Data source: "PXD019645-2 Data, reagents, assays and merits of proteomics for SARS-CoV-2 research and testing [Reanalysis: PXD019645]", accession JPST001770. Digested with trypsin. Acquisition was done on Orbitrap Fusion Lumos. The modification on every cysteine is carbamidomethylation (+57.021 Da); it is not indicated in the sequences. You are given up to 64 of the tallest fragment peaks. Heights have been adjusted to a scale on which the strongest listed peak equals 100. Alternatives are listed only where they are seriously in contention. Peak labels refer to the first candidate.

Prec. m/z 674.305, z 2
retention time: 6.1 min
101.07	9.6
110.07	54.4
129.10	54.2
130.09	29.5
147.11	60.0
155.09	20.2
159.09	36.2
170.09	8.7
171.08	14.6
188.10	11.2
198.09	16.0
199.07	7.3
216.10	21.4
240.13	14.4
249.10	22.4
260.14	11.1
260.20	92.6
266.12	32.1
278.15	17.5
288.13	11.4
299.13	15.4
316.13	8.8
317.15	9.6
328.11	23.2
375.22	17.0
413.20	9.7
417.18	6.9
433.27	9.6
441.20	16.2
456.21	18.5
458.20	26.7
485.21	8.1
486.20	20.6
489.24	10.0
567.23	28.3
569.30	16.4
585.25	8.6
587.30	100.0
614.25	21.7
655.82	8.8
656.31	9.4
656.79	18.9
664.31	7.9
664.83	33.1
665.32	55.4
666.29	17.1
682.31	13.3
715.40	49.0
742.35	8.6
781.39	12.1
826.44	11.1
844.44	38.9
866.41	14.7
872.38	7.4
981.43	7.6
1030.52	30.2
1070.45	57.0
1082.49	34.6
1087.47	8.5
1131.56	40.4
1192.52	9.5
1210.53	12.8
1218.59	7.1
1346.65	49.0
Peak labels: y1 +K (147.11), y2 +M (278.15), y4 +CE (567.23), y5 +V (666.29), y7 +SI (866.41), y8 +D (981.43), y9 +T (1082.49), y10 +Q (1210.53), b2 +HQ (266.12), b6 (682.31), b7 +V (781.39), b9 +CE (1070.45), y1-H2O (129.10), y1-NH3 (130.09), y2-H2O (260.14), y10-H2O (1192.52), b2-NH3 (249.10), b6-H2O (664.31), immonium Q (101.07), immonium H (110.07)
Assignment: HQTDSIVCEMK - secure, 99%
PTMs: only the fixed ones
Molecular formula: C54H90N16O20S2
Monoisotopic mass: 1346.5959 Da
Intensity explained: 34%
Cleavages seen: 8 of 10
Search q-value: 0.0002
Observed mass: 1346.595 Da
Order not shown by the fragments: S5-I6, C8-E9